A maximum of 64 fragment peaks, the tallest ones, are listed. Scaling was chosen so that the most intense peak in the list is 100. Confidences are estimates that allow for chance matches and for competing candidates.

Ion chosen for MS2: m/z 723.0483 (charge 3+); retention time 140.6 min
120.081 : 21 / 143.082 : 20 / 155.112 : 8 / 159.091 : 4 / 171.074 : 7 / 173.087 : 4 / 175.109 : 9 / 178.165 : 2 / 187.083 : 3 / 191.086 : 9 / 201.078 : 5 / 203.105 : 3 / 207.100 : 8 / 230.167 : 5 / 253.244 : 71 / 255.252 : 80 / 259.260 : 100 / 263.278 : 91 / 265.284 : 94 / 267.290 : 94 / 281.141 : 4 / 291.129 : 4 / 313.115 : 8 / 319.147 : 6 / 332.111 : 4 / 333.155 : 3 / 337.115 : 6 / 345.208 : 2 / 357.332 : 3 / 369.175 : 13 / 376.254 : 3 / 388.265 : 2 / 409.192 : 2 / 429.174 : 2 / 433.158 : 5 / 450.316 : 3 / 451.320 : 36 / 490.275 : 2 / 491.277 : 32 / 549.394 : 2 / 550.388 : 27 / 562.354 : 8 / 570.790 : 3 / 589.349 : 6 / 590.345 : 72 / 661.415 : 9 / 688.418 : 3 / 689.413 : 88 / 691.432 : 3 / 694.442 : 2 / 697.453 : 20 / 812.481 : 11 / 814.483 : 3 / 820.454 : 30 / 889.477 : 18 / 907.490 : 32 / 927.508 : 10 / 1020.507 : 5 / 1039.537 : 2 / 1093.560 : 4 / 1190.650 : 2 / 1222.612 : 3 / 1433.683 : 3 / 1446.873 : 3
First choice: [TMTpro]-ADVVMSMTTDDFVK[TMTpro] (confidence 99%)
Modified residues: a TMTpro tag on the N-terminus and a TMTpro tag on K14; Calculated monoisotopic mass: 2166.1198 Da; Error: +1.5 ppm; Matched intensity: 37%; Backbone bonds with an ion: 11 of 13; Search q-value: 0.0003; Residues whose order the peaks leave open: M7-T9
Peak labels:
mz,ion
451.320,y1
550.388,y2
697.453,y3
812.481,y4
927.508,y5
376.254,b1
491.277,b2
590.345,b3
689.413,b4
820.454,b5
907.490,b6
889.477,b6-H2O
1020.507,b7-H2O
1222.612,b9-H2O
562.354,a3
661.415,a4
433.158,int(TTDD)
120.081,imm. F

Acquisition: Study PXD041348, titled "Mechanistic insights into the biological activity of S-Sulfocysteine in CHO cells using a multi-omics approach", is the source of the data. Sample species: Cricetulus griseus. Sample conditions: run type: fraction series; strain: CHO-K1 GS; material: cells; extract: tryptic peptides, high pH reversed-phase fraction; fraction: fraction 3. For digestion, trypsin was used. Tandem mass spectra were obtained on timsTOF Pro.